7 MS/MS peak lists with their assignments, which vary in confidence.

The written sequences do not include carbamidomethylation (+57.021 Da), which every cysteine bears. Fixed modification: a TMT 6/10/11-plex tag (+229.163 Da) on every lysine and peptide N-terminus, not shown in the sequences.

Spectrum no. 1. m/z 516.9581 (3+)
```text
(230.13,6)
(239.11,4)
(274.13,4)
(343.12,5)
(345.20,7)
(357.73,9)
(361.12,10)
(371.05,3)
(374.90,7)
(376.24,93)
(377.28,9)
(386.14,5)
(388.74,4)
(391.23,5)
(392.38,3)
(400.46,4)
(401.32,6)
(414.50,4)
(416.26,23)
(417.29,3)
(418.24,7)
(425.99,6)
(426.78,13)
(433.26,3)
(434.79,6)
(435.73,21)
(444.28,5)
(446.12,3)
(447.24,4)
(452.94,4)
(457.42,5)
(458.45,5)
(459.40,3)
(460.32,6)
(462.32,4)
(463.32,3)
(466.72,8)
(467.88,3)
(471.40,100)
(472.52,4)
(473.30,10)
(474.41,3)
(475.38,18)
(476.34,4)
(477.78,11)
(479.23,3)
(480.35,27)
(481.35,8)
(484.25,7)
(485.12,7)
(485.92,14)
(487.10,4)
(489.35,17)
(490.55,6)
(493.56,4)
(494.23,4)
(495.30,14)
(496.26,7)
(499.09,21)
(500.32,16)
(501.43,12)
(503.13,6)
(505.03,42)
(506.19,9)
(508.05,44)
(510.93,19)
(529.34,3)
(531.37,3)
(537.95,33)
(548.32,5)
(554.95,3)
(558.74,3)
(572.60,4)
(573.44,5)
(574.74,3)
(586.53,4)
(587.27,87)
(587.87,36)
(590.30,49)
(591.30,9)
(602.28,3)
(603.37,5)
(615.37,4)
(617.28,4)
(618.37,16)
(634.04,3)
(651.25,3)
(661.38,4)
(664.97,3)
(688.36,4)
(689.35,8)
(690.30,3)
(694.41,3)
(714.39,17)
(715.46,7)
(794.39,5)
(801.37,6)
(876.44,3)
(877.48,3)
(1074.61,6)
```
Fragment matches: b5++ = 357.73, y1+ = 376.24, y1+ 13C = 377.28, y6++ = 418.24, b7-H2O++ = 435.73, b8-H2O++ = 471.40, y2+ = 475.38, y2+ 13C = 476.34, b8++ = 480.35, precursor-H2O+++ = 510.93, b9++ = 537.95, b10++ = 587.27, y3+ = 590.30, y3+ 13C = 591.30, b4+ = 615.37, y4+ = 661.38, b5+ = 714.39, b5+ 13C = 715.46, b6+ = 801.37
Putative peptide: AANEVSSADVK (near certain, 98%)
Matched intensity: 47%
Measured neutral mass: 1547.852 Da

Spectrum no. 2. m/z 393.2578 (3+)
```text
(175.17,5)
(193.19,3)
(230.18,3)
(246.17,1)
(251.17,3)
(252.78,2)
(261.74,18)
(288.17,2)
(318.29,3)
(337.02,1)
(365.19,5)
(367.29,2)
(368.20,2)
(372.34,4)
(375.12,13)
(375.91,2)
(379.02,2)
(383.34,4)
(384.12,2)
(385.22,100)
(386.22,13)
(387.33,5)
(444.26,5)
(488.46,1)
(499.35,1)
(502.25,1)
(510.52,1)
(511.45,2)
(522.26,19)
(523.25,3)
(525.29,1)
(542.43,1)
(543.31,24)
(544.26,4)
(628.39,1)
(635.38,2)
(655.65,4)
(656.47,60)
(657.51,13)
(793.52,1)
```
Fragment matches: y1+ = 175.17, b2+ = 444.26
Putative peptide: LTPLHVLR (toss-up, 50%) or other (toss-up, 50%)
Measured neutral mass: 1176.752 Da

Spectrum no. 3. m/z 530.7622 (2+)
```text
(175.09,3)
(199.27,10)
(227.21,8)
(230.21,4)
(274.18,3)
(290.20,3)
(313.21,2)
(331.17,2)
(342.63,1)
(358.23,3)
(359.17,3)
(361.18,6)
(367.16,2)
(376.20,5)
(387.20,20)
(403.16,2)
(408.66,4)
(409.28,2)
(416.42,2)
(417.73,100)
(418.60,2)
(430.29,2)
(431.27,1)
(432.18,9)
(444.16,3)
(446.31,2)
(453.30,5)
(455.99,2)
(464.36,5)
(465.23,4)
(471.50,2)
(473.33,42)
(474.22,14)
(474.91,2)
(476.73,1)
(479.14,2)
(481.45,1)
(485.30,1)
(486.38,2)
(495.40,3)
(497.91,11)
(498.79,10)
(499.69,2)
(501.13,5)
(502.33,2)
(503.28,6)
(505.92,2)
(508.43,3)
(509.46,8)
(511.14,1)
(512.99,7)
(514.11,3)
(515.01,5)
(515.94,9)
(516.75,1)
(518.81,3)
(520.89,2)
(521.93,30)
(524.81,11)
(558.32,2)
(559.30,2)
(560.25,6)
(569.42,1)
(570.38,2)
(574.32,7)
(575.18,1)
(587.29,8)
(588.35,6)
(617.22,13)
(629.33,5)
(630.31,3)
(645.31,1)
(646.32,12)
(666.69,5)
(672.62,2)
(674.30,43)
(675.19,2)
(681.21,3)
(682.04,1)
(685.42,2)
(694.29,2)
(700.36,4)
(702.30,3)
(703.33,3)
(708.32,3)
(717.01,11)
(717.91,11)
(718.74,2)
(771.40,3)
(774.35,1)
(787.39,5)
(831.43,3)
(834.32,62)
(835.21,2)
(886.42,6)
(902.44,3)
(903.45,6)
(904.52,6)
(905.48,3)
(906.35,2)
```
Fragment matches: y1+ = 175.09, y4+ = 473.33, b2+ = 474.22, precursor-H2O++ = 521.93, a3+ = 560.25, y5+ = 587.29, a4+ = 674.30, b5-H2O+ = 771.40, b6+ = 886.42
Putative peptide: EDNNSPR (toss-up, 50%) or other (toss-up, 50%)
Measured neutral mass: 1059.510 Da

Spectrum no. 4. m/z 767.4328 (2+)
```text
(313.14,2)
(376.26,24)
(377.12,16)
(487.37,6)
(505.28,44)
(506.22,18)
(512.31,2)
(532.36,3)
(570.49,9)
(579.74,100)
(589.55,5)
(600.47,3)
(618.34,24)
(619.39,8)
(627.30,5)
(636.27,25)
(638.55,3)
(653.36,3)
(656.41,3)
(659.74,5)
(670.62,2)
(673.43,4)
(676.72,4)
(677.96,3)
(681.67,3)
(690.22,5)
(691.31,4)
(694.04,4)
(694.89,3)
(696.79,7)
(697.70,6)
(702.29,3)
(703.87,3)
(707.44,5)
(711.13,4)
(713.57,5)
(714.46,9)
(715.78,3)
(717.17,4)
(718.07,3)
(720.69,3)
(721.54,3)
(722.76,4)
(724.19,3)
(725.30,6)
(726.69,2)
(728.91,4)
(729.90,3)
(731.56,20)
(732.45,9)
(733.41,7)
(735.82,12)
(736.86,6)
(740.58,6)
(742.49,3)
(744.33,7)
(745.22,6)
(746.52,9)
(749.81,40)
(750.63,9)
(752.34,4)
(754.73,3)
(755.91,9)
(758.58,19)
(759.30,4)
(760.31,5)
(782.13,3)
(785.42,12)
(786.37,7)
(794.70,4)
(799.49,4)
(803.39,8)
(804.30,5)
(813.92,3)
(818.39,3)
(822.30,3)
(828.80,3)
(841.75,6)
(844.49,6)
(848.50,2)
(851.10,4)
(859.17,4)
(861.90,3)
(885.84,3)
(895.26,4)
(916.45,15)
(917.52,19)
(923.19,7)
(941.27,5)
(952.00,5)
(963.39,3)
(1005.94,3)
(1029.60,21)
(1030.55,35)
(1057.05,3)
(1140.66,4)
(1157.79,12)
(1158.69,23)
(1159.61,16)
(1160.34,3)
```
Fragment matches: nothing assigned
Putative peptide: no confident match
Measured neutral mass: 1532.851 Da

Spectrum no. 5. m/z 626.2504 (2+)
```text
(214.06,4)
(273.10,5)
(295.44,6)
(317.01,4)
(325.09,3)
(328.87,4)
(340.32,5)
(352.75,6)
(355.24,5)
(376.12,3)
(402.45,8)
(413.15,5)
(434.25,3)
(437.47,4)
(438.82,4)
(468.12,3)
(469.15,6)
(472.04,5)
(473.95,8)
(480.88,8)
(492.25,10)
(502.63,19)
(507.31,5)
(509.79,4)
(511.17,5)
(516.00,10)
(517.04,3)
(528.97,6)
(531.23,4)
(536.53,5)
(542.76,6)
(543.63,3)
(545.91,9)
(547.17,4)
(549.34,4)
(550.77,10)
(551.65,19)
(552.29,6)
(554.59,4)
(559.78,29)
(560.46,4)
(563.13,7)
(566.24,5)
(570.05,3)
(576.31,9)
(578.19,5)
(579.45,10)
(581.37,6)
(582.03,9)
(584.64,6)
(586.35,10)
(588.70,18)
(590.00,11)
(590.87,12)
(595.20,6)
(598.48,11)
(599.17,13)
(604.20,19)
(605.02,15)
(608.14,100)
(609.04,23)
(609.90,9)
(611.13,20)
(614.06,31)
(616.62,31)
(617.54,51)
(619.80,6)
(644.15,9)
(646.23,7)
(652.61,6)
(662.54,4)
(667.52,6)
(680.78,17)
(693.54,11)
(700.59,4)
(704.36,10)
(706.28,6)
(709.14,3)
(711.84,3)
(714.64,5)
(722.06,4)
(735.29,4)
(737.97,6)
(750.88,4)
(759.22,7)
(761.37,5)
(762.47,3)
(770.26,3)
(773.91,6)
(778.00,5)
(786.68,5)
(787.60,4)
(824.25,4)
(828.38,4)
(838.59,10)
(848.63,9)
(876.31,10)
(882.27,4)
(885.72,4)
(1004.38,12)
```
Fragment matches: nothing assigned
Putative peptide: no confident match
Measured neutral mass: 1250.486 Da

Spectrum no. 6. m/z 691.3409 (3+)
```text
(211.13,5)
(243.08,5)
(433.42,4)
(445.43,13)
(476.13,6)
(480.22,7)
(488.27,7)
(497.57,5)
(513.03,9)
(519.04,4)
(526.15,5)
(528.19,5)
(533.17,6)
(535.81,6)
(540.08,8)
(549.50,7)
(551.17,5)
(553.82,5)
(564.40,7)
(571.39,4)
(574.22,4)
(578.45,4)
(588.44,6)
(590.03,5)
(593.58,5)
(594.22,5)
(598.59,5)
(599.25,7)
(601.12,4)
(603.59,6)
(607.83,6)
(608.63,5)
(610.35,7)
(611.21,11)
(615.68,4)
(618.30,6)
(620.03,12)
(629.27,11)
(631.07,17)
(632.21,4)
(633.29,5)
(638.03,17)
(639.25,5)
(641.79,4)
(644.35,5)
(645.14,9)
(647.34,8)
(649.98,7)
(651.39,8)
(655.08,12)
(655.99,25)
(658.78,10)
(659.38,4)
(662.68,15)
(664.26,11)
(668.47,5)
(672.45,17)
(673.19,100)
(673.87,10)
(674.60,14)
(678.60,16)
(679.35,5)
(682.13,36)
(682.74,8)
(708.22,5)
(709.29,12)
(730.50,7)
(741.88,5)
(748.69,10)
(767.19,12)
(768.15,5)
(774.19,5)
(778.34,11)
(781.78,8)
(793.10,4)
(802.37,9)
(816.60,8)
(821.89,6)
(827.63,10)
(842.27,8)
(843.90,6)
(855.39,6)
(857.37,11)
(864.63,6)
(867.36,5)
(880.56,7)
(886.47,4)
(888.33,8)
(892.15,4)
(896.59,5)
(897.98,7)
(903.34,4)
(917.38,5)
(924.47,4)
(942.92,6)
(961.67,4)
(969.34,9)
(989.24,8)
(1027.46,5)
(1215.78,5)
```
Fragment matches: nothing assigned
Putative peptide: unassigned
Measured neutral mass: 2071.001 Da

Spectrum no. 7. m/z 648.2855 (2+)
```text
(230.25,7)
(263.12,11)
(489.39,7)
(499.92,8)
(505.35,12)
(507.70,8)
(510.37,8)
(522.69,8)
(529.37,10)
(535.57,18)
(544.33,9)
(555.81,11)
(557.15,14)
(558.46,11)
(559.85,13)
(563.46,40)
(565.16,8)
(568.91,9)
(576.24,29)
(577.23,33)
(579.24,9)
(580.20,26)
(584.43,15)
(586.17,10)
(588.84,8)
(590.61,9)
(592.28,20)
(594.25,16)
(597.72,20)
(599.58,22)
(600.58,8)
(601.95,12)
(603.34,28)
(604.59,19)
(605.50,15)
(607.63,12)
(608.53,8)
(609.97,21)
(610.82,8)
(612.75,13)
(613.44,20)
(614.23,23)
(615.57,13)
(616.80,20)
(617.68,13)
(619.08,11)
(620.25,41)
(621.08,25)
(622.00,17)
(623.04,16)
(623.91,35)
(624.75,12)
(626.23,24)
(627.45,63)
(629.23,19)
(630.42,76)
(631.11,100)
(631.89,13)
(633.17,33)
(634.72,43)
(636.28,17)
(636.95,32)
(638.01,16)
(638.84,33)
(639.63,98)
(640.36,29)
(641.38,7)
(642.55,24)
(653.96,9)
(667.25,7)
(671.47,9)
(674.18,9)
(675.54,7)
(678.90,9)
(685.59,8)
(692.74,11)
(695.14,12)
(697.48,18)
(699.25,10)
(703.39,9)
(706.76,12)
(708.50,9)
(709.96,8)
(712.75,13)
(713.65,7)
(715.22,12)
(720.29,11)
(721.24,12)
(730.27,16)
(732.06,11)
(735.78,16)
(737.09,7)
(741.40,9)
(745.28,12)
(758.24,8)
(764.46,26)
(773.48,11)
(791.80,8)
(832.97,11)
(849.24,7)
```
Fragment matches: nothing assigned
Putative peptide: unknown
Measured neutral mass: 1294.556 Da

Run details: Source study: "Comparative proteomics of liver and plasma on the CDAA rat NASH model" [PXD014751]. Sample organism: Rattus norvegicus. Sample details: strain: Han Wistar (RjHan:WI); time: 12 weeks on diet; diet: CDAA and CSAA animals mixed in one TMT plex. The proteins were cleaved with trypsin. Fragment spectra were generated by CID and measured on Orbitrap Fusion Lumos. MS2 resolution: low (0.5 m/z tolerance).